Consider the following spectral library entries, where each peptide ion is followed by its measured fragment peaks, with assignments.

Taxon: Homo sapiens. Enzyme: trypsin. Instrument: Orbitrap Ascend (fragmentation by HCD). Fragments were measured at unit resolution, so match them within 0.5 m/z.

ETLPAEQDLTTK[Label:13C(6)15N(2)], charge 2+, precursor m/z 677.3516
1) 137.10=111 (y1-H2O)
2) 141.10=65
3) 143.10=431
4) 144.10=80
5) 158.08=115
6) 169.10=61
7) 171.14=99
8) 175.09=95
9) 177.04=58
10) 181.10=66
11) 185.11=53
12) 186.06=65
13) 195.05=132
14) 203.10=51 (a2)
15) 213.04=268 (b2-H2O)
16) 216.06=198
17) 217.05=78
18) 231.10=84 (b2)
19) 240.12=89
20) 241.04=54
21) 258.10=128
22) 282.06=51
23) 298.15=69
24) 299.13=62
25) 322.14=266
26) 323.19=95
27) 326.16=103 (b3-H2O)
28) 345.16=88
29) 357.19=77
30) 369.16=93
31) 426.23=74
32) 451.19=202
33) 452.18=119
34) 470.31=84 (y4)
35) 496.95=68 (y9-H2O 2+)
36) 505.76=714 (y9 2+)
37) 539.77=137
38) 541.20=114
39) 562.29=151 (y10 2+)
40) 579.30=200
41) 580.32=199
42) 585.36=72 (y5)
43) 654.35=59
44) 710.39=299
45) 711.40=316
46) 713.44=97 (y6)
47) 821.43=128
48) 822.43=105
49) 838.45=281
50) 839.46=405
51) 842.48=198 (y7)
52) 913.55=227 (y8)
53) 950.51=142
54) 951.48=67
55) 967.49=300
56) 968.50=649
57) 969.32=51
58) 1010.58=999 (y9)
59) 1079.51=84
60) 1096.50=157
61) 1123.60=59 (y10)
62) 1166.51=62
63) 1182.51=77 (b11-NH3)
64) 1183.52=537
Confidence: very high, 99%